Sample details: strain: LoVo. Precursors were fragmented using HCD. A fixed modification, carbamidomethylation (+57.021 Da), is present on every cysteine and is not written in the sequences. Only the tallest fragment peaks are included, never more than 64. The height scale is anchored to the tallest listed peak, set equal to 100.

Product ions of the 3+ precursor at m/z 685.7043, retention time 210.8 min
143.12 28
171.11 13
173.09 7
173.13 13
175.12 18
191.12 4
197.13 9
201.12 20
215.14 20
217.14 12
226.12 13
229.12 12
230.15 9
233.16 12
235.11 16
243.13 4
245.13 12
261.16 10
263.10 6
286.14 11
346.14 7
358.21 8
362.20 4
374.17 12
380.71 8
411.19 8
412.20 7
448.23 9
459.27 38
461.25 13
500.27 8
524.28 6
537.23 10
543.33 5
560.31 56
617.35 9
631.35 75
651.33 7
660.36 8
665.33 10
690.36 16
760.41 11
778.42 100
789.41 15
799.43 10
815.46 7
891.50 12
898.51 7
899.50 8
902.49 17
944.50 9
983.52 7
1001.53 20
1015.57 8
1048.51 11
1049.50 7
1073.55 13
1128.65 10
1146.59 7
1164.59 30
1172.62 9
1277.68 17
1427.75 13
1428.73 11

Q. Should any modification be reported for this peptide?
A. Modifications to report: none.

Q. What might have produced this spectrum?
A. GIDLTKPFEYLFATGNLR
Probability: 99%

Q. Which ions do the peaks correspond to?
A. a2+ (143.12) | b2+ (171.11) | internal AT (173.09) | y1+ (175.12) | internal LT-H2O (197.13) | internal ID-CO (201.12) | internal LT (215.14) | internal PF-CO (217.14) | internal ID (229.12) | internal TK (230.15) | internal LF-CO (233.16) | internal PF (245.13) | internal LF (261.16) | b3+ (286.14) | internal PFE (374.17) | y7-H2O++ (380.71) | y4+ (459.27) | b5+ (500.27) | internal PFEY (537.23) | y5+ (560.31) | y6+ (631.35) | y7-H2O+ (760.41) | y7+ (778.42) | y8+ (891.50) | b9-H2O+ (983.52) | b9+ (1001.53) | b10-H2O+ (1146.59) | b10+ (1164.59) | b11+ (1277.68)

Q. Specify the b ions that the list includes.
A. b2, b3, b5, b9, b10 and b11.